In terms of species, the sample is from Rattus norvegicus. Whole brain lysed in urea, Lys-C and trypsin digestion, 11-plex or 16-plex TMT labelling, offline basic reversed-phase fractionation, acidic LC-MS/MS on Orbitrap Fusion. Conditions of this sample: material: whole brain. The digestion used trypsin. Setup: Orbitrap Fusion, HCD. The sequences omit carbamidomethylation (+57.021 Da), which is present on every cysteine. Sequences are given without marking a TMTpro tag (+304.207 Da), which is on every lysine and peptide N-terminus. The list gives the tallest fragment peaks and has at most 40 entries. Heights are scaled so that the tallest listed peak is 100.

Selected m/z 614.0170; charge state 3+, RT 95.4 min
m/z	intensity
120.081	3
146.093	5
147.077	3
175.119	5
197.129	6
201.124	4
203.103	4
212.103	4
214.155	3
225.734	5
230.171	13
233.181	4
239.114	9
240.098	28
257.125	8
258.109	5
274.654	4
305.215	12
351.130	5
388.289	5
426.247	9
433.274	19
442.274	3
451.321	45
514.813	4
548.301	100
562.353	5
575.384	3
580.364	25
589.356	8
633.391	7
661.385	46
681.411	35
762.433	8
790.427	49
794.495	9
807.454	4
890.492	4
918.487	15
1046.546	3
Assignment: QDLEQQLTEK
Reliability: high, 99%
PTMs: only the fixed ones; Formula: C67[13C]14H136N16[15N]4O27; Monoisotopic mass: 1839.0235 Da; Explained intensity: 79%; Protein: Golgin subfamily A member 1 (Golga1, A6JEW1); Protein positions: 615-624; Protein's organism: Rattus norvegicus; Precursor neutral mass: 1839.029 Da; Residues whose order the peaks leave open: none
Matched peaks:
120.081	3	?
146.093	5	?
147.077	3	?
175.119	5	?
197.129	6	?
201.124	4	?
203.103	4	?
212.103	4	?
214.155	3	?
225.734	5	?
230.171	13	?
233.181	4	?
239.114	9	?
240.098	28	int(EQ-H2O)
257.125	8	int(QQ)
258.109	5	int(EQ)
274.654	4	?
305.215	12	cleaved tag
351.130	5	?
388.289	5	?
426.247	9	?
433.274	19	b1
442.274	3	?
451.321	45	y1
514.813	4	?
548.301	100	b2
562.353	5	y2-H2O
575.384	3	?
580.364	25	y2
589.356	8	?
633.391	7	a3
661.385	46	b3
681.411	35	y3
762.433	8	a4
790.427	49	b4
794.495	9	y4
807.454	4	?
890.492	4	a5
918.487	15	b5
1046.546	3	b6